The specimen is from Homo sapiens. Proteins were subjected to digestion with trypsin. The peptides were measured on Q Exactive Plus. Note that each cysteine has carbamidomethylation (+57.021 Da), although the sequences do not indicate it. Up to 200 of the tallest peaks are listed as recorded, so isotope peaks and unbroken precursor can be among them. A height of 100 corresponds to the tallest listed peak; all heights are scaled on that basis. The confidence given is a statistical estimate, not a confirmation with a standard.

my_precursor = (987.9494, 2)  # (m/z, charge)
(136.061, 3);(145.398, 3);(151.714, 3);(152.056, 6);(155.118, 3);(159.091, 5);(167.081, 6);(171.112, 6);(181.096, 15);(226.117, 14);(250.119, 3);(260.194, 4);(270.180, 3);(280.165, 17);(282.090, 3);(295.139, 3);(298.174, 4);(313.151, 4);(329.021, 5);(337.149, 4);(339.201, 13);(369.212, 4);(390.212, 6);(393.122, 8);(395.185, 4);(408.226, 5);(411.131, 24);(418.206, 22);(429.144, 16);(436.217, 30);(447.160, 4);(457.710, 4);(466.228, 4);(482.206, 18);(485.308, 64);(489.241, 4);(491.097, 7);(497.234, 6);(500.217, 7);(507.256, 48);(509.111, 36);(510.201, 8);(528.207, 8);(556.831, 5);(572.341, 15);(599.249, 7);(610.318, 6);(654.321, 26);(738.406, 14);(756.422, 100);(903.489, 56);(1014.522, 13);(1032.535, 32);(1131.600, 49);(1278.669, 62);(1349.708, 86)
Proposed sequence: no confident match
Observed mass: 1973.884 Da